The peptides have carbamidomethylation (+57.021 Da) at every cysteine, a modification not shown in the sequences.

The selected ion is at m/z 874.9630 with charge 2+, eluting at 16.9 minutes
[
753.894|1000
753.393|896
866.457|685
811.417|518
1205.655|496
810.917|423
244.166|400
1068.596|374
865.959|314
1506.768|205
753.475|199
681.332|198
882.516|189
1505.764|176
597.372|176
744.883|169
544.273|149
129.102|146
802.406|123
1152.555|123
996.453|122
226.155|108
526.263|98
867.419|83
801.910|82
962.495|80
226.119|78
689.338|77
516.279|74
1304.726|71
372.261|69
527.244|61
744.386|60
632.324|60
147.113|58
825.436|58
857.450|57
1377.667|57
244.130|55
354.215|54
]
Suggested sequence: KDNSVHWERPQKPK (firm, 99%)
Precursor mass error: -0.2 ppm
Backbone bonds with an ion: 11 of 13
Taxon: Homo sapiens
Precursor neutral mass: 1747.911 Da
Annotated peaks: 129.102 -> y1-H2O, 147.113 -> y1, 226.119 -> b2-H2O, 226.155 -> y2-H2O, 244.130 -> b2, 244.166 -> y2, 354.215 -> internal PQK, 372.261 -> y3, 516.279 -> a5, 526.263 -> b5-H2O, 527.244 -> b5-NH3, 544.273 -> b5, 597.372 -> y5, 681.332 -> b6, 689.338 -> b11++, 744.386 -> b12-H2O++, 753.475 -> y6, 801.910 -> b13++, 802.406 -> y13-NH3++, 810.917 -> y13++, 811.417 -> y13++ 13C, 865.959 -> prec-H2O++, 866.457 -> prec-NH3++, 867.419 -> b7, 882.516 -> y7, 996.453 -> b8, 1068.596 -> y8, 1152.555 -> b9, 1205.655 -> y9, 1304.726 -> y10, 1377.667 -> b11, 1505.764 -> b12, 1506.768 -> b12 13C

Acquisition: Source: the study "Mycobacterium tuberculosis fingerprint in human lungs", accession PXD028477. Species listed for the study: Homo sapiens and Mycobacterium tuberculosis H37Rv. Experimental condition: material: exhaled breath condensate; extract: total protein, trypsin digest. The proteins underwent trypsin digestion. Measured on Q Exactive HF-X.